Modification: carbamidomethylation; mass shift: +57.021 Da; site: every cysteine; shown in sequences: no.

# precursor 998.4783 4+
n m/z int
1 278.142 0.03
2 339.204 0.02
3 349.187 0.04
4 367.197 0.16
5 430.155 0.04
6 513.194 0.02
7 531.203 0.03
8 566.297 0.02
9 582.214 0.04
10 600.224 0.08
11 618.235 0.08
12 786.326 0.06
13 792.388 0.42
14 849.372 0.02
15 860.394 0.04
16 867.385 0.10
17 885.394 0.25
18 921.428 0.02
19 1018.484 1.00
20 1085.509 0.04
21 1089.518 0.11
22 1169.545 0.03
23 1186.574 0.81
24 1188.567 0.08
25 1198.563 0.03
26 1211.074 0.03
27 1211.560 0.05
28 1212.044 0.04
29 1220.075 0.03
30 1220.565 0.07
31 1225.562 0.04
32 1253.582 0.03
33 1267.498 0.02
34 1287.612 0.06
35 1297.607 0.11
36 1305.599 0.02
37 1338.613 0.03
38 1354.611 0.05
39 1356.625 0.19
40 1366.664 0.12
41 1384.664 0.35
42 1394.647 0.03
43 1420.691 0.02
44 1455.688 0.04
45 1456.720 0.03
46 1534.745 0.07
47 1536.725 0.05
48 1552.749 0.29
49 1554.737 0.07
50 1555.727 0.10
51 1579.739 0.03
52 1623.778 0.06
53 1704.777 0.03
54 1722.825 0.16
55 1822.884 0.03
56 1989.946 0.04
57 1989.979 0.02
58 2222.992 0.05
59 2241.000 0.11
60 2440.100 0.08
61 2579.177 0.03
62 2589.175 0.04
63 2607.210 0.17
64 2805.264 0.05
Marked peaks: {"566.297": "y5+", "792.388": "y7+ +PE", "921.428": "y8+ +E", "1018.484": "y9+ +P", "1089.518": "y10+ +A", "1186.574": "y11+ +P", "1287.612": "y12+ +T", "1384.664": "y13+ +P", "1455.688": "y14+ +A", "1552.749": "y15+ +P", "430.155": "b5+", "531.203": "b6+ +T", "618.235": "b7+ +S", "786.326": "b9+ +PA", "885.394": "b10+ +V", "1225.562": "b13+ +PKD", "1354.611": "b14+ +E", "1579.739": "b16+ +PK", "1169.545": "y11-NH3+", "1366.664": "y13-H2O+", "1534.745": "y15-H2O+", "513.194": "b6-H2O+", "600.224": "b7-H2O+", "867.385": "b10-H2O+", "2222.992": "b23-NH3+", "2589.175": "b27-NH3+", "367.197": "int APTP"}
Best hit: DAGGETSPAVPKDEPKNESTASAPTPAPTPAPEPENTGFK via the M+1 peak (toss-up) or DAGGETSPAVPKDEPKN[Deamidated]ESTASAPTPAPTPAPEPENTGFK (toss-up)
Deamidation and a 13C precursor both add about 1 Da.
From protein: Acetyltransferase component of pyruvate dehydrogenase complex (SMACR_09047, A0A8S8ZK53); Organism: Sordaria macrospora

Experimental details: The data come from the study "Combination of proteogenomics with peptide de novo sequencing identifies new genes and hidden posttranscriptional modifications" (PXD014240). Taxon: Sordaria macrospora. The sample: strain: R19027 (wild type); genotype: wild type; genome: PRJNA391581; material: mycelium; time: 7 days; medium: BMM liquid medium; method: trypsin digestion, pH 8. Digestion was done with trypsin.